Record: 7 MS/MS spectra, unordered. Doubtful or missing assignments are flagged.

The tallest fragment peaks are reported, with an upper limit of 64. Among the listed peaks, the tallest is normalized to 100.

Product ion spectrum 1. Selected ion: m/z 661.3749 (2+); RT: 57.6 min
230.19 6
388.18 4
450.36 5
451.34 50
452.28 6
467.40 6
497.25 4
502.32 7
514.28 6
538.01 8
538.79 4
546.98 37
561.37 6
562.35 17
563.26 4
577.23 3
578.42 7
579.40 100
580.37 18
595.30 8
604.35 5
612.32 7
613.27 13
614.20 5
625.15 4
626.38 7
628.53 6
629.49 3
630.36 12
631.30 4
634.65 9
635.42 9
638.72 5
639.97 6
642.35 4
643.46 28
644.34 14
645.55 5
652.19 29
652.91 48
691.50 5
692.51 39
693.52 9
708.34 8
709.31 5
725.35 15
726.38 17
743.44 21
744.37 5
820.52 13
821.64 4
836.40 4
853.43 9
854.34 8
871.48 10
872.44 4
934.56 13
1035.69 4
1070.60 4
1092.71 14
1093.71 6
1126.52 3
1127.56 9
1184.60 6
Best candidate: TQGTNQIQK[TMTpro]
Probability correct: 99%
Lower-ranked matches: -
Chemical formula: C49[13C]7H97N15[15N]2O19 | Theoretical neutral mass: 1320.7322 Da | Intensity explained: 68%
What each peak is:
230.19 6 b2
388.18 4 b4
450.36 5 unknown
451.34 50 y1
452.28 6 y1 isotope
467.40 6 unknown
497.25 4 unknown
502.32 7 b5
514.28 6 unknown
538.01 8 y7-H2O++
538.79 4 unknown
546.98 37 y7++
561.37 6 y2-H2O
562.35 17 y2-NH3
563.26 4 y2-NH3 isotope
577.23 3 unknown
578.42 7 unknown
579.40 100 y2
580.37 18 y2 isotope
595.30 8 unknown
604.35 5 unknown
612.32 7 b6-H2O
613.27 13 b6-NH3
614.20 5 b6-NH3 isotope
625.15 4 unknown
626.38 7 unknown
628.53 6 unknown
629.49 3 unknown
630.36 12 b6
631.30 4 b6 isotope
634.65 9 unknown
635.42 9 unknown
638.72 5 unknown
639.97 6 unknown
642.35 4 unknown
643.46 28 unknown
644.34 14 unknown
645.55 5 unknown
652.19 29 parent-H2O++
652.91 48 unknown
691.50 5 unknown
692.51 39 y3
693.52 9 y3 isotope
708.34 8 unknown
709.31 5 unknown
725.35 15 b7-H2O
726.38 17 b7-NH3
743.44 21 b7
744.37 5 b7 isotope
820.52 13 y4
821.64 4 y4 isotope
836.40 4 unknown
853.43 9 b8-H2O
854.34 8 unknown
871.48 10 b8
872.44 4 b8 isotope
934.56 13 y5
1035.69 4 y6
1070.60 4 unknown
1092.71 14 y7
1093.71 6 y7 isotope
1126.52 3 unknown
1127.56 9 unknown
1184.60 6 unknown

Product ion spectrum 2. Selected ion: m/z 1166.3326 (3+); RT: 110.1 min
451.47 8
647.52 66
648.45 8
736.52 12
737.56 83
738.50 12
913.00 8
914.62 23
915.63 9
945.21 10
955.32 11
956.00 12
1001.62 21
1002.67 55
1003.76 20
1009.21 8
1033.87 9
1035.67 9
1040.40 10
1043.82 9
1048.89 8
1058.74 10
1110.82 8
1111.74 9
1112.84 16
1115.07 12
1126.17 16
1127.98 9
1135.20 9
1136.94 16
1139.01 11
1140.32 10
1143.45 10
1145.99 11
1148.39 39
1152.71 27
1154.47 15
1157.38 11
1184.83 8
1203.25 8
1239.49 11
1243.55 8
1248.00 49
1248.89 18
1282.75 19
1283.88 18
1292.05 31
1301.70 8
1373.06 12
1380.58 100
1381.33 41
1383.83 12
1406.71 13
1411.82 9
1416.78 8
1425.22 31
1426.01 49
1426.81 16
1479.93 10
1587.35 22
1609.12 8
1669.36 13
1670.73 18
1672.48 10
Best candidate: [TMTpro]-K[TMTpro]PPAPPSPVQ[Deamidated]SQSPSTNWSPAVPVK[TMTpro]
Probability correct: 50%
Lower-ranked matches: [TMTpro]-K[TMTpro]PPAPPSPVQSQ[Deamidated]SPSTNWSPAVPVK[TMTpro], probability 25%; [TMTpro]-K[TMTpro]PPAPPSPVQSQSPSTNWSPAVPVK[TMTpro] with an M+1 precursor, probability 15%
What each peak is under the best match:
451.47 8 y1
647.52 66 y3
648.45 8 y3 isotope
736.52 12 unknown
737.56 83 b1
738.50 12 b1 isotope
913.00 8 b12++
914.62 23 y6
915.63 9 y6 isotope
945.21 10 y15++
955.32 11 unknown
956.00 12 b13++
1001.62 21 y7
1002.67 55 b4
1003.76 20 b4 isotope
1009.21 8 unknown
1033.87 9 unknown
1035.67 9 unknown
1040.40 10 unknown
1043.82 9 unknown
1048.89 8 unknown
1058.74 10 unknown
1110.82 8 unknown
1111.74 9 unknown
1112.84 16 unknown
1115.07 12 unknown
1126.17 16 unknown
1127.98 9 unknown
1135.20 9 unknown
1136.94 16 unknown
1139.01 11 unknown
1140.32 10 unknown
1143.45 10 unknown
1145.99 11 unknown
1148.39 39 unknown
1152.71 27 unknown
1154.47 15 unknown
1157.38 11 unknown
1184.83 8 unknown
1203.25 8 unknown
1239.49 11 unknown
1243.55 8 unknown
1248.00 49 y21++
1248.89 18 unknown
1282.75 19 unknown
1283.88 18 unknown
1292.05 31 b19++
1301.70 8 y9
1373.06 12 unknown
1380.58 100 y24++
1381.33 41 unknown
1383.83 12 unknown
1406.71 13 unknown
1411.82 9 unknown
1416.78 8 b22-H2O++
1425.22 31 unknown
1426.01 49 b22++
1426.81 16 unknown
1479.93 10 b9
1587.35 22 unknown
1609.12 8 b10
1669.36 13 unknown
1670.73 18 unknown
1672.48 10 unknown

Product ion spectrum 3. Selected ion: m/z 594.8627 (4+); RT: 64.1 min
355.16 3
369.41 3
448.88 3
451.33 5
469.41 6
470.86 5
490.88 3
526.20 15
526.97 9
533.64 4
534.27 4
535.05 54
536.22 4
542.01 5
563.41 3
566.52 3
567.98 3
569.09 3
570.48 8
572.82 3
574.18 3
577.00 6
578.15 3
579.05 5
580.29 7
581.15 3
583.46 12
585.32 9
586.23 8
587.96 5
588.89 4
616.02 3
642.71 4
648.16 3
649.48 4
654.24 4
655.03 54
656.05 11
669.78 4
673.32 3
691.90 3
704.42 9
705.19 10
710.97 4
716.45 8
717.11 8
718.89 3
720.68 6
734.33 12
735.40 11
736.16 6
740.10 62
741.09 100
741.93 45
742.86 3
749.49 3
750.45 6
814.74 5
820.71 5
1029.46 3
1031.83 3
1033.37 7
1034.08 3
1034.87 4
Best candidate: [TMTpro]-K[TMTpro]AEGAQN[Deamidated]QGK[TMTpro]K[TMTpro]
Probability correct: 85%
Lower-ranked matches: [TMTpro]-K[TMTpro]AEGAQNQ[Deamidated]GK[TMTpro]K[TMTpro], probability 5%; [TMTpro]-K[TMTpro]AEGAQ[Deamidated]NQGK[TMTpro]K[TMTpro], probability 5%
The peaks do not settle the modification site.
Chemical formula: C79[13C]28H182N20[15N]8O30 | Theoretical neutral mass: 2375.4279 Da | Intensity explained: 18%
What each peak is under the best match:
355.16 3 unknown
369.41 3 unknown
448.88 3 unknown
451.33 5 y1
469.41 6 unknown
470.86 5 unknown
490.88 3 unknown
526.20 15 unknown
526.97 9 unknown
533.64 4 unknown
534.27 4 unknown
535.05 54 y4++
536.22 4 unknown
542.01 5 unknown
563.41 3 unknown
566.52 3 unknown
567.98 3 unknown
569.09 3 unknown
570.48 8 unknown
572.82 3 unknown
574.18 3 unknown
577.00 6 unknown
578.15 3 unknown
579.05 5 unknown
580.29 7 unknown
581.15 3 unknown
583.46 12 unknown
585.32 9 unknown
586.23 8 unknown
587.96 5 unknown
588.89 4 unknown
616.02 3 unknown
642.71 4 unknown
648.16 3 unknown
649.48 4 unknown
654.24 4 unknown
655.03 54 b7++
656.05 11 unknown
669.78 4 unknown
673.32 3 unknown
691.90 3 unknown
704.42 9 unknown
705.19 10 unknown
710.97 4 unknown
716.45 8 unknown
717.11 8 unknown
718.89 3 unknown
720.68 6 unknown
734.33 12 unknown
735.40 11 unknown
736.16 6 unknown
740.10 62 unknown
741.09 100 unknown
741.93 45 unknown
742.86 3 unknown
749.49 3 unknown
750.45 6 unknown
814.74 5 unknown
820.71 5 unknown
1029.46 3 unknown
1031.83 3 unknown
1033.37 7 unknown
1034.08 3 unknown
1034.87 4 unknown

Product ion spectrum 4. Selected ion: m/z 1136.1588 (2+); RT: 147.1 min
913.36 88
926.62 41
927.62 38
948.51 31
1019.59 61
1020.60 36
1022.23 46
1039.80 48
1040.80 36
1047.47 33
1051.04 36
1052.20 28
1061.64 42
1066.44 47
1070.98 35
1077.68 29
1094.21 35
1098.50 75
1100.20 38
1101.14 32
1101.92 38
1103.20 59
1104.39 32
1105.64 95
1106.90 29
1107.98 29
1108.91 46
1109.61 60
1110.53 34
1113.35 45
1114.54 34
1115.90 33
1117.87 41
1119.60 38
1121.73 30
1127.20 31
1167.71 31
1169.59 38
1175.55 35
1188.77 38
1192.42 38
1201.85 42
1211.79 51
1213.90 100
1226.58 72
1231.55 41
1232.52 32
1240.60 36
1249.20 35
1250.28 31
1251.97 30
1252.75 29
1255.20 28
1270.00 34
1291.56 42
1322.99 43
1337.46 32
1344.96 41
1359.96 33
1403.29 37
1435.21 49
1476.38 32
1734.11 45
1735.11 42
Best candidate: [TMTpro]-MTPSNIAIVLGPNLLWAR with an M+1 precursor
Probability correct: 55%
Lower-ranked matches: -
What each peak is:
913.36 88 unknown
926.62 41 y8
927.62 38 unknown
948.51 31 b6
1019.59 61 b7
1020.60 36 b7 isotope
1022.23 46 unknown
1039.80 48 y9
1040.80 36 y9 isotope
1047.47 33 unknown
1051.04 36 unknown
1052.20 28 unknown
1061.64 42 unknown
1066.44 47 unknown
1070.98 35 unknown
1077.68 29 unknown
1094.21 35 unknown
1098.50 75 unknown
1100.20 38 unknown
1101.14 32 unknown
1101.92 38 unknown
1103.20 59 unknown
1104.39 32 unknown
1105.64 95 unknown
1106.90 29 unknown
1107.98 29 unknown
1108.91 46 unknown
1109.61 60 unknown
1110.53 34 unknown
1113.35 45 unknown
1114.54 34 unknown
1115.90 33 unknown
1117.87 41 unknown
1119.60 38 unknown
1121.73 30 unknown
1127.20 31 unknown
1167.71 31 unknown
1169.59 38 unknown
1175.55 35 unknown
1188.77 38 unknown
1192.42 38 unknown
1201.85 42 unknown
1211.79 51 unknown
1213.90 100 unknown
1226.58 72 unknown
1231.55 41 unknown
1232.52 32 unknown
1240.60 36 unknown
1249.20 35 unknown
1250.28 31 unknown
1251.97 30 y11
1252.75 29 unknown
1255.20 28 unknown
1270.00 34 unknown
1291.56 42 unknown
1322.99 43 y12
1337.46 32 unknown
1344.96 41 b10
1359.96 33 unknown
1403.29 37 unknown
1435.21 49 unknown
1476.38 32 unknown
1734.11 45 y16
1735.11 42 y16 isotope

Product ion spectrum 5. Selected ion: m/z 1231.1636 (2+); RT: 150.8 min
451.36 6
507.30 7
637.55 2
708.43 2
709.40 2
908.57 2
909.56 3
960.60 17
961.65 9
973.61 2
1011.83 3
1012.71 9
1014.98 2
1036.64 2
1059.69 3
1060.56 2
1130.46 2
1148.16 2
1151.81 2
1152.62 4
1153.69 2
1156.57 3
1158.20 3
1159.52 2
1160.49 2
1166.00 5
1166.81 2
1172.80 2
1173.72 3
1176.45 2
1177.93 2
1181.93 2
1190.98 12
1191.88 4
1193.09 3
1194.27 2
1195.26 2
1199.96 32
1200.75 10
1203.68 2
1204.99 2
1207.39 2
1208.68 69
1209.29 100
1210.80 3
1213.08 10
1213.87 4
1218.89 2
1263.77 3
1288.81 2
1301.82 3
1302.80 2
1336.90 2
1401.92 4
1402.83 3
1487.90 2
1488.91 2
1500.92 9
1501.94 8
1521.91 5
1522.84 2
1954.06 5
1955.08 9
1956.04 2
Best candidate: [TMTpro]-SDPLQQWELVPIEVFEAR with an M+1 precursor
Probability correct: 85%
Lower-ranked matches: -
Chemical formula: C107[13C]7H175N25[15N]2O33 | Theoretical neutral mass: 2459.3021 Da | Intensity explained: 19%
What each peak is:
451.36 6 unknown
507.30 7 b2
637.55 2 unknown
708.43 2 unknown
709.40 2 unknown
908.57 2 unknown
909.56 3 unknown
960.60 17 y8
961.65 9 y8 isotope
973.61 2 b6
1011.83 3 unknown
1012.71 9 unknown
1014.98 2 unknown
1036.64 2 unknown
1059.69 3 y9
1060.56 2 y9 isotope
1130.46 2 unknown
1148.16 2 unknown
1151.81 2 unknown
1152.62 4 unknown
1153.69 2 unknown
1156.57 3 unknown
1158.20 3 unknown
1159.52 2 b7
1160.49 2 b7 isotope
1166.00 5 unknown
1166.81 2 unknown
1172.80 2 unknown
1173.72 3 unknown
1176.45 2 unknown
1177.93 2 unknown
1181.93 2 unknown
1190.98 12 unknown
1191.88 4 unknown
1193.09 3 unknown
1194.27 2 unknown
1195.26 2 unknown
1199.96 32 unknown
1200.75 10 unknown
1203.68 2 unknown
1204.99 2 unknown
1207.39 2 unknown
1208.68 69 unknown
1209.29 100 unknown
1210.80 3 unknown
1213.08 10 unknown
1213.87 4 unknown
1218.89 2 unknown
1263.77 3 unknown
1288.81 2 b8
1301.82 3 y11
1302.80 2 y11 isotope
1336.90 2 unknown
1401.92 4 b9
1402.83 3 b9 isotope
1487.90 2 unknown
1488.91 2 unknown
1500.92 9 b10
1501.94 8 b10 isotope
1521.91 5 unknown
1522.84 2 unknown
1954.06 5 y16
1955.08 9 unknown
1956.04 2 unknown

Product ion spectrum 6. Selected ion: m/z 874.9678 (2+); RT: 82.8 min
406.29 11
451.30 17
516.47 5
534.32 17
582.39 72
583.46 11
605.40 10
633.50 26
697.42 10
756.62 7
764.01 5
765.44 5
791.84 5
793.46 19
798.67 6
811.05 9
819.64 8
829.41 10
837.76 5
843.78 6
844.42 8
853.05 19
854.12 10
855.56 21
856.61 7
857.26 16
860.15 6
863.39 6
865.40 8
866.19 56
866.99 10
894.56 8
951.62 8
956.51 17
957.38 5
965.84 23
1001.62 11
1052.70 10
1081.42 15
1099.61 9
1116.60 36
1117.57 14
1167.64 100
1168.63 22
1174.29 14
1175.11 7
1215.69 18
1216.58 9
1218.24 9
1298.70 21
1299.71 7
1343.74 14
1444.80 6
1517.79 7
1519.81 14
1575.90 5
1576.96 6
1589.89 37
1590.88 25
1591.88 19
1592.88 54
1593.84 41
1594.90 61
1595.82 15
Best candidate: [TMTpro]-TQVC[Carbamidomethyl]TGTDMK[TMTpro]
Probability correct: 99%
Lower-ranked matches: -
Chemical formula: C60[13C]14H127N15[15N]4O24S2 | Theoretical neutral mass: 1747.9094 Da | Intensity explained: 54% | Cleavage: one end was not made by the enzyme
What each peak is:
406.29 11 b1
451.30 17 y1
516.47 5 b2-H2O
534.32 17 b2
582.39 72 y2
583.46 11 y2 isotope
605.40 10 a3
633.50 26 b3
697.42 10 y3
756.62 7 unknown
764.01 5 unknown
765.44 5 a4
791.84 5 unknown
793.46 19 b4
798.67 6 y4
811.05 9 unknown
819.64 8 unknown
829.41 10 unknown
837.76 5 unknown
843.78 6 unknown
844.42 8 unknown
853.05 19 unknown
854.12 10 unknown
855.56 21 y5
856.61 7 y5 isotope
857.26 16 unknown
860.15 6 unknown
863.39 6 unknown
865.40 8 unknown
866.19 56 parent-H2O++
866.99 10 unknown
894.56 8 b5
951.62 8 b6
956.51 17 y6
957.38 5 y6 isotope
965.84 23 unknown
1001.62 11 unknown
1052.70 10 b7
1081.42 15 unknown
1099.61 9 y7-NH3
1116.60 36 y7
1117.57 14 y7 isotope
1167.64 100 b8
1168.63 22 b8 isotope
1174.29 14 unknown
1175.11 7 unknown
1215.69 18 y8
1216.58 9 y8 isotope
1218.24 9 unknown
1298.70 21 b9
1299.71 7 b9 isotope
1343.74 14 y9
1444.80 6 unknown
1517.79 7 unknown
1519.81 14 unknown
1575.90 5 unknown
1576.96 6 unknown
1589.89 37 unknown
1590.88 25 unknown
1591.88 19 unknown
1592.88 54 unknown
1593.84 41 unknown
1594.90 61 unknown
1595.82 15 unknown

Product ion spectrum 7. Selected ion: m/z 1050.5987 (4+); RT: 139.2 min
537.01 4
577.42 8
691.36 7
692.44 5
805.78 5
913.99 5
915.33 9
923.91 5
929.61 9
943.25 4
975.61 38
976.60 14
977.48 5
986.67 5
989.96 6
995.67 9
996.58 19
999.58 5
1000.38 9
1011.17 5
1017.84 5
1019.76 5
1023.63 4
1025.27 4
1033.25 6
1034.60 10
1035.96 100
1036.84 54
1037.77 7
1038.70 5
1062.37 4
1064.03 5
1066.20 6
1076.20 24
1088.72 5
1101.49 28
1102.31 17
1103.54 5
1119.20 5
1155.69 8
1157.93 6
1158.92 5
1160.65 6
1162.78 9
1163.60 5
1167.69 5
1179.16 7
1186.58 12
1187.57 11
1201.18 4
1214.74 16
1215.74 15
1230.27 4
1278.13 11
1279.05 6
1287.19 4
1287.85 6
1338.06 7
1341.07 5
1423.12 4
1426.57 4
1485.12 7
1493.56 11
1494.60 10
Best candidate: [TMTpro]-GSQPSTIPAAPLTTNSGLMPPSVAVVGPLHIPQN[Deamidated]IK[TMTpro]
Probability correct: 55%
Lower-ranked matches: [TMTpro]-GSQPSTIPAAPLTTNSGLMPPSVAVVGPLHIPQ[Deamidated]NIK[TMTpro], probability 20%
What each peak is under the best match:
537.01 4 unknown
577.42 8 b3
691.36 7 unknown
692.44 5 unknown
805.78 5 unknown
913.99 5 unknown
915.33 9 unknown
923.91 5 unknown
929.61 9 unknown
943.25 4 unknown
975.61 38 b7
976.60 14 b7 isotope
977.48 5 unknown
986.67 5 unknown
989.96 6 unknown
995.67 9 unknown
996.58 19 unknown
999.58 5 unknown
1000.38 9 unknown
1011.17 5 unknown
1017.84 5 y6
1019.76 5 unknown
1023.63 4 unknown
1025.27 4 unknown
1033.25 6 unknown
1034.60 10 unknown
1035.96 100 y17++
1036.84 54 unknown
1037.77 7 unknown
1038.70 5 unknown
1062.37 4 unknown
1064.03 5 unknown
1066.20 6 unknown
1076.20 24 unknown
1088.72 5 unknown
1101.49 28 y18++
1102.31 17 unknown
1103.54 5 unknown
1119.20 5 unknown
1155.69 8 unknown
1157.93 6 unknown
1158.92 5 unknown
1160.65 6 unknown
1162.78 9 unknown
1163.60 5 unknown
1167.69 5 unknown
1179.16 7 unknown
1186.58 12 y20++ or a10
1187.57 11 unknown
1201.18 4 unknown
1214.74 16 b10
1215.74 15 b10 isotope
1230.27 4 y21++
1278.13 11 unknown
1279.05 6 unknown
1287.19 4 y22++
1287.85 6 unknown
1338.06 7 y23++
1341.07 5 unknown
1423.12 4 unknown
1426.57 4 unknown
1485.12 7 unknown
1493.56 11 y26++
1494.60 10 unknown

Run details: Taxonomy: Homo sapiens. Proximity labeling screen to identify signaling partners of the G protein alpha subunit Galphaq in HEK293A cells using TurboID fused to wild-type or constitutively active (Q209L) Galphaq, with a plasma membrane-targeted TurboID-CaaX as a non-specific control, each in triplicate. Biotinylated proteins were captured by streptavidin and quantified by TMT10plex multiplexed LC-MS/MS. Biotin labeling (500 µM, 1 h), streptavidin pulldown, on-bead trypsin digestion, TMT10plex labeling, high-pH reversed-phase fractionation into 8 fractions; nano-LC C18 on Orbitrap Fusion with multinotch SPS-MS3; Proteome Discoverer 2.4. Recorded for this sample: strain: HEK293A; material: cells; extract: streptavidin pulldown of biotinylated proteins; multiplexed conditions: Galphaq(Q209L)-TurboID, Galphaq(wild type)-TurboID, TurboID-CaaX control. enzyme=trypsin. The instrument in this experiment was Orbitrap Fusion; ions were fragmented by CID. Fragment masses are of low resolution, good to about 0.5 m/z.